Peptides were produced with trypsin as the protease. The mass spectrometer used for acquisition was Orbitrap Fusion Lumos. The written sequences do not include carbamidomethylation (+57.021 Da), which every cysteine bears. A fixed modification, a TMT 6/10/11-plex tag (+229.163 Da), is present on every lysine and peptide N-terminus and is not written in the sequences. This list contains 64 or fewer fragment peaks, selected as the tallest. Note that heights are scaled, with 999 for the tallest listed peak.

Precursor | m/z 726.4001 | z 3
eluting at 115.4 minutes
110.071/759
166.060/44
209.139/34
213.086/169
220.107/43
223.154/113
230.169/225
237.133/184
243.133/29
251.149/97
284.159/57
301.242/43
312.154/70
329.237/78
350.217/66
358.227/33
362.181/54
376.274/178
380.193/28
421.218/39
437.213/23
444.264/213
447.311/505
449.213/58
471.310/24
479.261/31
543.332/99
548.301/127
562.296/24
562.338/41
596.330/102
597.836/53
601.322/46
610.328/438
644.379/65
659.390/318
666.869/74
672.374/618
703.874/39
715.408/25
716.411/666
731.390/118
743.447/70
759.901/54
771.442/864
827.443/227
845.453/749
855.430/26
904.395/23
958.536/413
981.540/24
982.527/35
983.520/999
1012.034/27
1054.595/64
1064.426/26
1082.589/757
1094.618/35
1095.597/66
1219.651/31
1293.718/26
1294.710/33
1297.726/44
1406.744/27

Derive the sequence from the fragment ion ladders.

Charge 3+ and m/z 726.4001 put the neutral mass of the precursor at 2176.178 Da.

Reading the y ions from the C-terminus, with water plus a proton (19.018) as the start:
y1 376.274: +357.256 = K(+229.16)
y2 447.311: +71.037 = A
y3 562.338: +115.027 = D
y4 659.390: +97.052 = P
y5 716.411: +57.021 = G
y6 845.453: +129.042 = E
y7 958.536: +113.083 = L/I
y8 1095.597: +137.061 = H
y? 1406.744: +311.147 = residues not identified by this step
Last y ion to MH+: 770.44 = residues not identified by this step

b ions in order from the N-terminus, measured from a proton (1.007):
b1 329.237: +328.230 = V with the terminal +229.16
b2 444.264: +115.027 = D
b3 543.332: +99.068 = V
b4 672.374: +129.042 = E
b5 771.442: +99.068 = V
b7 983.520: +212.078 = a mass that would fit D + P
b8 1082.589: +99.069 = V
b9 1219.651: +137.062 = H

Partial sequence: VDVEV[212.078]VHLEGPDAK. L is written for L/I.

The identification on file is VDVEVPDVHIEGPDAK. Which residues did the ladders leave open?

PD weighs 212.080, for the gap of 212.078.
The whole peptide comes to 2176.178 Da, against 2176.178 measured.

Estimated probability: 99%
Peak annotations:
- 983.52: b7
- 771.44: b5
- 110.07: imm. H
- 1082.59: b8
- 845.45: y6
- 716.41: y5
- 672.37: b4
- 447.31: y2
- 610.33: b9²⁺
- 958.54: y7
- 659.39: y4
- 827.44: y6-H2O
- 230.17: cleaved tag
- 444.26: b2
- 237.13: int. VH
- 376.27: y1
- 213.09: int. PD
- 548.30: y8²⁺
- 731.39: b11²⁺
- 223.15: int. HI-CO
- 543.33: b3
- 251.15: int. HI
- 329.24: b1
- 666.87: b10²⁺
- 312.15: int. VPD
- 743.45: a5
- 1095.60: y8
- 350.22: int. VHI
- 644.38: a4
- 1054.60: a8
- 449.21: int. PDVH
- 759.90: b12²⁺
- 362.18: int. HIE-H2O
- 597.84: y9²⁺
- 601.32: b9-H2O²⁺
- 301.24: a1
- 562.34: y3
- 703.87: y11²⁺
- 209.14: int. VH-CO
- 479.26: int. VHIE
- 1219.65: b9
- 243.13: int. IE
- 380.19: int. HIE
- 1406.74: y11
- 562.30: int. PDVHI
- 437.21: int. HIEG